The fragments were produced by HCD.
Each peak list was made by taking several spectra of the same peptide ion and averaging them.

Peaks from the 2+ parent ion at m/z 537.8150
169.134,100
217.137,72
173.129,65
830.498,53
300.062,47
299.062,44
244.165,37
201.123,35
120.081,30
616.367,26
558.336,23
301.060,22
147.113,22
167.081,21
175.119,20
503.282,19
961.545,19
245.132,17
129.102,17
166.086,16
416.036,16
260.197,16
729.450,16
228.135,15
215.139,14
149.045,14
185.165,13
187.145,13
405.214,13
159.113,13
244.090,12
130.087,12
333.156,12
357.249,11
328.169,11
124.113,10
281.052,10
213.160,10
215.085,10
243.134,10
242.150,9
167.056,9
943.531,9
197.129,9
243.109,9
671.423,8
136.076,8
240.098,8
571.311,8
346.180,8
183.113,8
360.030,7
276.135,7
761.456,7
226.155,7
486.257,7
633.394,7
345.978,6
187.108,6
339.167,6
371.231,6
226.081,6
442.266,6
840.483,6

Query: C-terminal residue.
The residue is lysine (K).

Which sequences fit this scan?
1. IMTLLNELK (prob. 99%)

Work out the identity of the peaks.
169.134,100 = ?
217.137,72 = a2
173.129,65 = ?
830.498,53 = y7
300.062,47 = ?
299.062,44 = ?
244.165,37 = ?
201.123,35 = ?
120.081,30 = ?
616.367,26 = y5
558.336,23 = ?
301.060,22 = ?
147.113,22 = y1
167.081,21 = ?
175.119,20 = ?
503.282,19 = y4
961.545,19 = y8
245.132,17 = b2
129.102,17 = y1-18
166.086,16 = ?
416.036,16 = ?
260.197,16 = y2
729.450,16 = y6
228.135,15 = ?
215.139,14 = ?
149.045,14 = ?
185.165,13 = ?
187.145,13 = ?
405.214,13 = ?
159.113,13 = ?
244.090,12 = ?
130.087,12 = y1-17
333.156,12 = ?
357.249,11 = ?
328.169,11 = b3-18
124.113,10 = ?
281.052,10 = ?
213.160,10 = ?
215.085,10 = ?
243.134,10 = ?
242.150,9 = ?
167.056,9 = ?
943.531,9 = y8-18
197.129,9 = ?
243.109,9 = ?
671.423,8 = ?
136.076,8 = ?
240.098,8 = ?
571.311,8 = ?
346.180,8 = b3
183.113,8 = ?
360.030,7 = ?
276.135,7 = ?
761.456,7 = ?
226.155,7 = ?
486.257,7 = y4-17
633.394,7 = ?
345.978,6 = ?
187.108,6 = ?
339.167,6 = ?
371.231,6 = y3-18
226.081,6 = ?
442.266,6 = int(TLLN)
840.483,6 = ?

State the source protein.
Oligopeptide transport ATP-binding protein OppD (oppD, P76027), residues 207 to 215.

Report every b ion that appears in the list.
b2 and b3.

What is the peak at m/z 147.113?
The ion y1 accounts for m/z 147.113: the last residue (K), charge 1+.